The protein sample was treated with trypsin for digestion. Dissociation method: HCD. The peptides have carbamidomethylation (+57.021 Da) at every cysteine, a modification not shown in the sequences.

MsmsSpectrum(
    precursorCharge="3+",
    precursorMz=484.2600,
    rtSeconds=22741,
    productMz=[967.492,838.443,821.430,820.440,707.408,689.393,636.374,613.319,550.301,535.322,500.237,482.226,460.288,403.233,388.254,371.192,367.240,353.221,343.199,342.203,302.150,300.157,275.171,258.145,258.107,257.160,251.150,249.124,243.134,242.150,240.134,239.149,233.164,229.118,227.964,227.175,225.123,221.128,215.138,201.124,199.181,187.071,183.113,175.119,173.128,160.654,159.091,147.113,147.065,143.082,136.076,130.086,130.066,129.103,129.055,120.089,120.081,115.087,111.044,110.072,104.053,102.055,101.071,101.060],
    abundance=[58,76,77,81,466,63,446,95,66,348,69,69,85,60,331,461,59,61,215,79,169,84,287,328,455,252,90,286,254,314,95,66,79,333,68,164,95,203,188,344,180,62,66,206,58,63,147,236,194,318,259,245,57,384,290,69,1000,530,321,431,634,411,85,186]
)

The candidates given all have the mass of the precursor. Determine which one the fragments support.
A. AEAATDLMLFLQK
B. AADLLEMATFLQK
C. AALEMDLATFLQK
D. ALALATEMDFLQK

Option B: AADLLEMATFLQK. For the b and y ions, the match counts are 4 for A, 12 for B, 7 for C and 4 for D.

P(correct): 99%
Assigned peaks:
Imm-Q	101.07
Imm-E	102.06
Imm-M	104.05
a(2)	115.09
Imm-F	120.08
y(1)-H2O	129.10
y(1)-NH3	130.09
b(2)	143.08
y(1)	147.11
int AD	187.07
int LL-CO	199.18
int DL-CO	201.12
int LE-CO	215.14
int TF-CO	221.13
int LE-H2O	225.12
int LL	227.18
int DL	229.12
int LQ	242.15
int LE	243.13
int TF	249.12
y(2)-H2O	257.16
b(3)	258.11
y(2)-NH3	258.15
y(2)	275.17
int ADL	300.16
int DLL	342.20
a(4)	343.20
b(4)	371.19
y(3)	388.25
y(4)	535.32
b(6)	613.32
y(5)	636.37
y(6)-H2O	689.39
y(6)	707.41
y(7)-H2O	820.44
y(7)-NH3	821.43
y(7)	838.44
y(8)	967.49